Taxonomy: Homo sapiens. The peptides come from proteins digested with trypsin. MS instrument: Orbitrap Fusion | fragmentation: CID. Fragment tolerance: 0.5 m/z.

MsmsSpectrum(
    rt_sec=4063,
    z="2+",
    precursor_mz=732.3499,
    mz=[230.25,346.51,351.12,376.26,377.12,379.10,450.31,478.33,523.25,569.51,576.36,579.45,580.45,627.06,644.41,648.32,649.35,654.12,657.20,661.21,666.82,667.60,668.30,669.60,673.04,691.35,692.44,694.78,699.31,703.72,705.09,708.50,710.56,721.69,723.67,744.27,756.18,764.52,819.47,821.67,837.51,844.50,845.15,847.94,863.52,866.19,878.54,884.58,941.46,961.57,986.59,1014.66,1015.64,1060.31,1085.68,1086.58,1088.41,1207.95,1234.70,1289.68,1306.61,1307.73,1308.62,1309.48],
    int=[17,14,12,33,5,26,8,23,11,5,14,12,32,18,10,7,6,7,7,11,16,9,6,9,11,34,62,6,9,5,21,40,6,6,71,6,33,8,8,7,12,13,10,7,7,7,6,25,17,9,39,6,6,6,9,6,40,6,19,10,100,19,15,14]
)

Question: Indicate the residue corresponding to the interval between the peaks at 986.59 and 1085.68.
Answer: Between the peaks lies a gap of 99.09, matching valine (V), for which the residue mass is 99.07.

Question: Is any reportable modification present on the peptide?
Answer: Yes, report a TMT 6/10/11-plex tag on the N-terminus, methylthio (MMTS) blocking on C1, methylthio (MMTS) blocking on C3 and a TMT 6/10/11-plex tag on K8.

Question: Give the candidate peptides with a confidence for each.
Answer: (+229.16)-C(+45.99)VC(+45.99)EQGFK(+229.16) (very high, 99%)

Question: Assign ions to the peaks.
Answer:
- y1 +K(+229.16), 376.26
- y2 +F, 523.25
- y3 +G, 580.45
- y4 +Q, 708.50
- y5 +E, 837.51
- y6 +C(+45.99), 986.59
- y7 +V, 1085.68
- b1 +(+229.16)-C(+45.99), 379.10
- b2 +V, 478.33
- b3 +C(+45.99), 627.06
- b4 +E, 756.18
- b5 +Q, 884.58
- b6 +G, 941.46
- b7 +F, 1088.41
- y5-H2O, 819.47
- a1, 351.12
- a2, 450.31
- prec-H2O 2+, 723.67
- y1 isotope, 377.12
- y7 isotope, 1086.58

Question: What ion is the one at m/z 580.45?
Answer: The annotation at m/z 580.45 is y3, which stands for the last 3 residues (GFK), charge 1+.

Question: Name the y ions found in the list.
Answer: y1, y2, y3, y4, y5, y6 and y7.

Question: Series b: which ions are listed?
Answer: b1, b2, b3, b4, b5, b6 and b7.

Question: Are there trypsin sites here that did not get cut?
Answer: None present.